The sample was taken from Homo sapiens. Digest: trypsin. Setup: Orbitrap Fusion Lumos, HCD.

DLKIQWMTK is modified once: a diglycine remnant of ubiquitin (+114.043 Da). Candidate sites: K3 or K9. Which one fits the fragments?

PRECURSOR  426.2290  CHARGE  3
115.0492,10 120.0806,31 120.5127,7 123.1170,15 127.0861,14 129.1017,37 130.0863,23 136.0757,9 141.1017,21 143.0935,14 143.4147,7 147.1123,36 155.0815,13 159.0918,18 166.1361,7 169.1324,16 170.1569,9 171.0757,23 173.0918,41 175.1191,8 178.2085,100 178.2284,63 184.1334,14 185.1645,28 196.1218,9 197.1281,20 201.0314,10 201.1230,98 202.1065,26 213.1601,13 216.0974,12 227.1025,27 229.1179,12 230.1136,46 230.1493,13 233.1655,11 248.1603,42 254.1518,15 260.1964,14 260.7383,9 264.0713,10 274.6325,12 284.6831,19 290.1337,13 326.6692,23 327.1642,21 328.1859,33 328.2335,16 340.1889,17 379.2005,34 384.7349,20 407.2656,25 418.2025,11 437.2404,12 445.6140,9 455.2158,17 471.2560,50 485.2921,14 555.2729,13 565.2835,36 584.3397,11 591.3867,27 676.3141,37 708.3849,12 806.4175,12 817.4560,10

K3 is the site: DLK[GG]IQWMTK. Modification at K3 explains y1+ at 147.1123, y2+ at 248.1603 and b3+ at 471.2560; modification at K9 does not.

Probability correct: 99%
Interpreted peaks:
| m/z | ion |
|---|---|
| 147.1123 | y1+ |
| 248.1603 | y2+ |
| 379.2005 | y3+ |
| 565.2835 | y4+ |
| 806.4175 | y6+ |
| 229.1179 | b2+ |
| 471.2560 | b3+ |
| 584.3397 | b4+ |
| 129.1017 | y1-H2O+ |
| 130.0863 | y1-NH3+ |
| 230.1493 | y2-H2O+ |
| 274.6325 | y4-NH3++ |
| 676.3141 | y5-NH3+ |
| 201.1230 | a2+ |
| 159.0918 | imm. W |